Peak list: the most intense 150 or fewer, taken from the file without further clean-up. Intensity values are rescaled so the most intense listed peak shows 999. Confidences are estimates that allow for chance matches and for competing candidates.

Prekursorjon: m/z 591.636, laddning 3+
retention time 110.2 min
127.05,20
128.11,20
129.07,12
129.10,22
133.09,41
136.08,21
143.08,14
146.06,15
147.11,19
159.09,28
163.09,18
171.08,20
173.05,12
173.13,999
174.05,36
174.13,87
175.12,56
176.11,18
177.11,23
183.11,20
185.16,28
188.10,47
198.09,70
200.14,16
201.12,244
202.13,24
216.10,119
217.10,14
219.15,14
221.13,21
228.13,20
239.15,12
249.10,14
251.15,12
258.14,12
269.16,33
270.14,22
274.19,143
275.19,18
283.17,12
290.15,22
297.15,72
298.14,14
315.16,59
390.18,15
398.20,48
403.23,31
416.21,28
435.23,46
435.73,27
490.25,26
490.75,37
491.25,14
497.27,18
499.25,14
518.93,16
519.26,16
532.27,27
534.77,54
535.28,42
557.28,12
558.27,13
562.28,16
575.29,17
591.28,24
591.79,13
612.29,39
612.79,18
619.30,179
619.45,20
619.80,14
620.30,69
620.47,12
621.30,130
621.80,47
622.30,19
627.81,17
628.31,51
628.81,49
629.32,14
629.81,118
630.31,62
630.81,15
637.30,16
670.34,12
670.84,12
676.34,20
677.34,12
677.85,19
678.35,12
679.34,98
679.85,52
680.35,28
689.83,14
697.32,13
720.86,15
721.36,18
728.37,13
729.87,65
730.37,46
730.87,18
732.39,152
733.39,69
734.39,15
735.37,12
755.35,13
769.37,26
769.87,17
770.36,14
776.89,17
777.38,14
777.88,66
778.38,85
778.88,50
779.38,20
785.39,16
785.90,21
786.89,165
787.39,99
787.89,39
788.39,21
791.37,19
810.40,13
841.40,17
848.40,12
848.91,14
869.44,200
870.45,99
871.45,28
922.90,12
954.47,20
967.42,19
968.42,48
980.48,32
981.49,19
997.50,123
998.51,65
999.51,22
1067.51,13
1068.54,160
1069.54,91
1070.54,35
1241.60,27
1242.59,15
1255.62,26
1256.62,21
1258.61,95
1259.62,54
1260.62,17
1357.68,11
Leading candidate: SLNTVW[Trp->Kynurenin]AQHLSEEVR
Estimated probability: 90%
Mods: oxidation to kynurenine on W6
Monoisotopic mass: 1771.8853 Da
Observed mass: 1771.886 Da
Residues whose order the peaks leave open: S1-L2
Peak identities: 175.12 -> y1, 274.19 -> y2, 403.23 -> y3, 532.27 -> y4, 619.30 -> y5, 732.39 -> y6, 869.44 -> y7, 435.23 -> y7(2+), 997.50 -> y8, 499.25 -> y8(2+), 1068.54 -> y9, 534.77 -> y9(2+), 1258.61 -> y10, 629.81 -> y10(2+), 1357.68 -> y11, 679.34 -> y11(2+), 729.87 -> y12(2+), 786.89 -> y13(2+), 201.12 -> b2, 315.16 -> b3, 416.21 -> b4, 980.48 -> y8-17, 490.25 -> y8-18(2+), 490.75 -> y8-17(2+), 621.30 -> y10-17(2+), 670.34 -> y11-18(2+), 720.86 -> y12-18(2+), 777.88 -> y13-18(2+), 778.38 -> y13-17(2+), 183.11 -> b2-18, 297.15 -> b3-18, 298.14 -> b3-17, 398.20 -> b4-18, 497.27 -> b5-18, 173.13 -> a2, 188.10 -> int NT-28, 198.09 -> int NT-18, 200.14 -> int LN-28, 216.10 -> int NT, 228.13 -> int LN, 251.15 -> int HL, 290.15 -> int VW[Trp->Kynurenin], 390.18 -> int W[Trp->Kynurenin]AQ, 159.09 -> imm. W, 174.13 -> a2+i, 202.13 -> b2+i, 217.10 -> int NT+i, 275.19 -> y2+i, 435.73 -> y7(2+)+i, 491.25 -> y8-17(2+)+i, 535.28 -> y9(2+)+i, 620.30 -> y5+i, 621.80 -> y10-17(2+)+i, 622.30 -> y10-17(2+)+2i, 630.31 -> y10(2+)+i, 630.81 -> y10(2+)+2i, 670.84 -> y11-18(2+)+i, 679.85 -> y11(2+)+i, 680.35 -> y11(2+)+2i, 721.36 -> y12-18(2+)+i, 730.37 -> y12(2+)+i, 730.87 -> y12(2+)+2i, 733.39 -> y6+i, 734.39 -> y6+2i, 778.88 -> y13-17(2+)+i, 779.38 -> y13-17(2+)+2i, 787.39 -> y13(2+)+i, 787.89 -> y13(2+)+2i, 788.39 -> y13(2+)+3i, 870.45 -> y7+i, 871.45 -> y7+2i, 981.49 -> y8-17+i, 998.51 -> y8+i, 999.51 -> y8+2i, 1069.54 -> y9+i, 1070.54 -> y9+2i, 1259.62 -> y10+i, 1260.62 -> y10+2i

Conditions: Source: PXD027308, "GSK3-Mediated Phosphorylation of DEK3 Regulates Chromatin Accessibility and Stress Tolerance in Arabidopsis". The sample derives from Arabidopsis thaliana. Protease used: trypsin. Peptides were fragmented with HCD and the spectra were recorded on Q Exactive.